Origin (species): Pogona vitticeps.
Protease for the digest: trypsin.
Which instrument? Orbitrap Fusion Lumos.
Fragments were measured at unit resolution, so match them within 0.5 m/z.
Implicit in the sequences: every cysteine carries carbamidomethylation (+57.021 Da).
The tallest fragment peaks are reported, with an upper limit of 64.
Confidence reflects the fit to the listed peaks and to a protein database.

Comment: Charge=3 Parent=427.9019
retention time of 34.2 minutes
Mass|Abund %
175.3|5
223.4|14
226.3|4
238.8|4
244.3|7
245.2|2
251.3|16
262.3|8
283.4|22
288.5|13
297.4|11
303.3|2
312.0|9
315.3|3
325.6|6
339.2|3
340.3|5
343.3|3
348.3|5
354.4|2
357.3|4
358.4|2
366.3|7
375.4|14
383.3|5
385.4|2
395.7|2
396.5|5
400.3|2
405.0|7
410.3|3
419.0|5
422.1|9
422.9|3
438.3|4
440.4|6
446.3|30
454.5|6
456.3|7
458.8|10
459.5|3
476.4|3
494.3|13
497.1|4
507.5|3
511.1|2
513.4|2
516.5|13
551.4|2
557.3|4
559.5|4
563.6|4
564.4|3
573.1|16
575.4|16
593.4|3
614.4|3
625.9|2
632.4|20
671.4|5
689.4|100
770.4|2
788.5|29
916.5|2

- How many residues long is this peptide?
  12 residues in total.

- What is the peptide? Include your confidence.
  HLDKVGGEALSR
Chance of being right: 0.99

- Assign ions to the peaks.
  175.3 = y(1); 251.3 = b(2); 262.3 = y(2); 288.5 = y(5)++ or b(5)-H2O++; 297.4 = b(5)++; 357.3 = y(3)-H2O; 366.3 = b(3); 375.4 = y(3); 422.1 = precursor-H2O+++; 446.3 = y(4); 454.5 = b(9)++; 458.8 = y(9)++; 476.4 = b(4)-H2O; 494.3 = b(4); 516.5 = y(10)++; 557.3 = y(5)-H2O; 573.1 = y(11)++; 575.4 = y(5); 593.4 = b(5); 614.4 = y(6)-H2O; 632.4 = y(6); 671.4 = y(7)-H2O; 689.4 = y(7); 788.5 = y(8); 916.5 = y(9)

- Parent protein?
  Hemoglobin subunit alpha-D-like (LOC110089112, A0A6J0V5V6), residues 21 to 32.

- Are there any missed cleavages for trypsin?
  Uncut after K4; total 1.

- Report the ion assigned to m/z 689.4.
  m/z 689.4, ion y(7), the last 7 residues (GGEALSR), charge 1+.

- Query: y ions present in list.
  y1, y2, y3, y4, y5, y6, y7, y8, y9, y10 and y11.